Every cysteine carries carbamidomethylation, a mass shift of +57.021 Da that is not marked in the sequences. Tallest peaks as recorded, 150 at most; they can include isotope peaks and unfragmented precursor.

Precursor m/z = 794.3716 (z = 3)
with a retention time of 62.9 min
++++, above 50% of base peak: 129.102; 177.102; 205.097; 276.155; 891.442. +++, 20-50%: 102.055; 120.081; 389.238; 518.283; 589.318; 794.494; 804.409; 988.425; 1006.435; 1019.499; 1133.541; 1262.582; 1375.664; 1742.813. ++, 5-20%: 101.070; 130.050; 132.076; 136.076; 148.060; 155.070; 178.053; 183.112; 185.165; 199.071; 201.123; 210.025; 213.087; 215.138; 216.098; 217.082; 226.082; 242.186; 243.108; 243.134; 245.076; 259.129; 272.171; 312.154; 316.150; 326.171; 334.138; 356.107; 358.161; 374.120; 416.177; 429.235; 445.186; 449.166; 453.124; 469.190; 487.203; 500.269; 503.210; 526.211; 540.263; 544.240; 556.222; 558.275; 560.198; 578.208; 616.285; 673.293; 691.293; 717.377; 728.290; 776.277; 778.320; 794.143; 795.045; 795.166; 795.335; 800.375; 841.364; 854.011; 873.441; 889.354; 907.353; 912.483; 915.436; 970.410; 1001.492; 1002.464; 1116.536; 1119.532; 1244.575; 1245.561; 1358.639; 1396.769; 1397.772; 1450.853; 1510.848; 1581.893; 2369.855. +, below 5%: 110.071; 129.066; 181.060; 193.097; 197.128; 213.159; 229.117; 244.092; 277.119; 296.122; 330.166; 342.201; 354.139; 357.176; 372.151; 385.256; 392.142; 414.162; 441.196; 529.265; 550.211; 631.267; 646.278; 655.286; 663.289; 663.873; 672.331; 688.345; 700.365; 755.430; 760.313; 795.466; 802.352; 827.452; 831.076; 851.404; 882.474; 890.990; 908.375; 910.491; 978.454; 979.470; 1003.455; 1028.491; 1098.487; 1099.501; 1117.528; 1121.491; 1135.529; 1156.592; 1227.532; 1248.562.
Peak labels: 177.10 (a2), 891.44 (y8), 276.16 (y2), 205.10 (b2), 1133.54 (y10), 120.08 (immonium F), 804.41 (y7), 389.24 (y3), 1262.58 (y11), 589.32 (y5), 102.06 (immonium E), 1006.44 (b9), 1375.66 (y12), 1019.50 (y9), 988.43 (b9-H2O), 518.28 (y4), 217.08 (internal SE), 242.19 (internal LK), 1245.56 (y11-NH3), 691.29 (b6), 578.21 (b5), 245.08 (internal ED), 243.13 (internal EL), 717.38 (y6), 316.15 (internal SEV), 148.06 (y1), 243.11 (internal NQ), 449.17 (b4), 889.35 (b8-H2O), 101.07 (immonium Q), 334.14 (b3), 226.08 (internal EN-H2O), 1358.64 (y12-NH3), 1002.46 (y9-NH3), 358.16 (internal DEL), 558.28 (y10-H2O^2+), 215.14 (internal EL-CO), 416.18 (internal SQAE), 429.24 (internal LSEV), 1001.49 (y9-H2O), 560.20 (b5-H2O), 201.12 (internal LS), 374.12 (internal EDE), 500.27 (y4-H2O), 130.05 (y1-H2O), 199.07 (internal SE-H2O), 216.10 (internal QS), 312.15 (internal ELS-H2O), 183.11 (internal LS-H2O), 259.13 (y2-NH3), 487.20 (internal EDEL), 778.32 (b7), 356.11 (internal EDE-H2O), 1244.58 (y11-H2O), 185.17 (internal VL-CO), 357.18 (internal LEN), 213.16 (internal VL), 277.12 (internal FE), 354.14 (internal ENQ-H2O), 330.17 (internal ELS), 244.09 (internal EN), 550.21 (a5), 1248.56 (b11), 372.15 (internal ENQ), 392.14 (internal FED), 760.31 (b7-H2O), 342.20 (internal EVL), 229.12 (internal EV)
Likeliest peptide: GFEDELSEVLENQSSQAELKE - confident
PTMs: none; Formula: C100H157N25O42; Precursor error: +0.5 ppm; Intensity explained: 64%; Protein: Chromogranin-A (CHGA, P10645); Species: Homo sapiens

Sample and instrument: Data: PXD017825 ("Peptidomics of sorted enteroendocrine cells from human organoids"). The analysed material came from Homo sapiens. Human ileal organoids engineered with Venus in the proglucagon locus were used to obtain GLP-1-producing L-cells by fluorescence-activated cell sorting. Venus-positive and Venus-negative sorted cell populations were compared by peptidomics to characterise the hormone content of L-cells. Sample conditions: strain: hGLU-Venus ileal organoid line; material: FACS-sorted cells from ileal organoids; genotype: Venus knock-in at proglucagon locus; extract: peptide extract (acetonitrile precipitation, SPE, reduced and alkylated). The samples were not digested with a protease. Run on Q Exactive.